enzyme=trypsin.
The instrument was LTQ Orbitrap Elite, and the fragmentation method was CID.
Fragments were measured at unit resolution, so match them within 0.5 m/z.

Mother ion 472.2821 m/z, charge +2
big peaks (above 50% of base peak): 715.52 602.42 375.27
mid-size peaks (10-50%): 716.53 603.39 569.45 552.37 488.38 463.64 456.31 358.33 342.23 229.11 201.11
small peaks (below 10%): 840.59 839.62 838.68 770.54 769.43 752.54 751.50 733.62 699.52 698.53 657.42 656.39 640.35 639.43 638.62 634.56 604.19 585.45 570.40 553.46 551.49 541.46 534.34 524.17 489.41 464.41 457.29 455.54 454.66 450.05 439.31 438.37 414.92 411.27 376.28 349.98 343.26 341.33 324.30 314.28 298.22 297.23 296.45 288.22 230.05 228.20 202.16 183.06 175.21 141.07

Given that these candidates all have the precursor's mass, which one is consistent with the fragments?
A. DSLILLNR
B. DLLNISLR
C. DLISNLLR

It's B: DLLNISLR.

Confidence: 99%
Peak annotations:
y1: 175.21
y2: 288.22
y3: 375.27
y4: 488.38
y5: 602.42
y6: 715.52
y7^2+: 414.92
b2: 229.11
b3: 342.23
b4: 456.31
b5: 569.45
b6: 656.39
b7: 769.43
y5-NH3: 585.45
y6-NH3: 698.53
b3-H2O: 324.30
b4-H2O: 438.37
b5-NH3: 552.37
b7-H2O: 751.50
a2: 201.11
a5: 541.46
y6^2+ or y3-NH3: 358.33
parent-H2O^2+: 463.64
y3 iso1: 376.28
b4 iso1: 457.29
y4 iso1: 489.41
b5-NH3 iso1: 553.46
b5 iso1: 570.40
y5 iso1: 603.39
b6 iso1: 657.42
y6-NH3 iso1: 699.52
y6 iso1: 716.53
b7 iso1: 770.54